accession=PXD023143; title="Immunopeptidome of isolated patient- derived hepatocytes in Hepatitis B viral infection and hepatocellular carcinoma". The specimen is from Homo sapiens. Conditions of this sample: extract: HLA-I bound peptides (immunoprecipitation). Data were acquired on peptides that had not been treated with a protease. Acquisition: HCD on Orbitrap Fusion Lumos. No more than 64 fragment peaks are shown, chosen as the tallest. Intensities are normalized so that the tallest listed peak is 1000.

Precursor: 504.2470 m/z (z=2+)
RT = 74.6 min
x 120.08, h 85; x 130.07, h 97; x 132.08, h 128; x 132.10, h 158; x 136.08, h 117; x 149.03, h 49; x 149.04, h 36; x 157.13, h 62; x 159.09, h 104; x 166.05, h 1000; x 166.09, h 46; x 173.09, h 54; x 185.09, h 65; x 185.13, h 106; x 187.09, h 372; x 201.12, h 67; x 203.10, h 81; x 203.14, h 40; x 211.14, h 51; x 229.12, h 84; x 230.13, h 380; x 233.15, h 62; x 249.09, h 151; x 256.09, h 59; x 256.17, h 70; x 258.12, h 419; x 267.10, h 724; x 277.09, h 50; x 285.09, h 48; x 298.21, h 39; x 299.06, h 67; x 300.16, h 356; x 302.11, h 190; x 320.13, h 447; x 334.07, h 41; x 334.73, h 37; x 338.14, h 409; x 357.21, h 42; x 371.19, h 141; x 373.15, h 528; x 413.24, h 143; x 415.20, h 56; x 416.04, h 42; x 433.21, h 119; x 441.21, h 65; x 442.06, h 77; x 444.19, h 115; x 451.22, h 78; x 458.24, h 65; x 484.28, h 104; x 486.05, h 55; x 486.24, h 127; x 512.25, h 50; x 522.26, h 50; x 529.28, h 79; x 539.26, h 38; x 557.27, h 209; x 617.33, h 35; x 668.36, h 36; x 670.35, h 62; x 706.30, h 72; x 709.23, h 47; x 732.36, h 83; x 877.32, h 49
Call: AWDIAIATM(ox) [high]
Modifications: oxidation on M9
Share of listed intensity explained: 72%
Source protein: Peptidyl-prolyl cis-trans isomerase FKBP4 (FKBP4, Q02790)
Organism: Homo sapiens
Labelled peaks:
x 120.08, h 85, label none; x 130.07, h 97, label none; x 132.08, h 128, label none; x 132.10, h 158, label none; x 136.08, h 117, label none; x 149.03, h 49, label none; x 149.04, h 36, label none; x 157.13, h 62, label internal IA-CO; x 159.09, h 104, label imm(W); x 166.05, h 1000, label y1; x 166.09, h 46, label none; x 173.09, h 54, label internal AT; x 185.09, h 65, label none; x 185.13, h 106, label internal IA; x 187.09, h 372, label none; x 201.12, h 67, label internal DI-CO; x 203.10, h 81, label y2-CH4SO; x 203.14, h 40, label none; x 211.14, h 51, label none; x 229.12, h 84, label internal DI; x 230.13, h 380, label a2; x 233.15, h 62, label none; x 249.09, h 151, label y2-H2O; x 256.09, h 59, label none; x 256.17, h 70, label internal AIA; x 258.12, h 419, label b2; x 267.10, h 724, label y2; x 277.09, h 50, label none; x 285.09, h 48, label none; x 298.21, h 39, label internal IAI; x 299.06, h 67, label none; x 300.16, h 356, label internal DIA; x 302.11, h 190, label internal WD; x 320.13, h 447, label y3-H2O; x 334.07, h 41, label none; x 334.73, h 37, label none; x 338.14, h 409, label y3; x 357.21, h 42, label internal AIAT; x 371.19, h 141, label none; x 373.15, h 528, label b3; x 413.24, h 143, label internal DIAI; x 415.20, h 56, label internal WDI; x 416.04, h 42, label none; x 433.21, h 119, label y4-H2O; x 441.21, h 65, label none; x 442.06, h 77, label none; x 444.19, h 115, label none; x 451.22, h 78, label y4; x 458.24, h 65, label a4; x 484.28, h 104, label none; x 486.05, h 55, label none; x 486.24, h 127, label b4; x 512.25, h 50, label none; x 522.26, h 50, label y5; x 529.28, h 79, label a5; x 539.26, h 38, label b5-H2O; x 557.27, h 209, label b5; x 617.33, h 35, label y6-H2O; x 668.36, h 36, label none; x 670.35, h 62, label b6; x 706.30, h 72, label none; x 709.23, h 47, label none; x 732.36, h 83, label y7-H2O; x 877.32, h 49, label none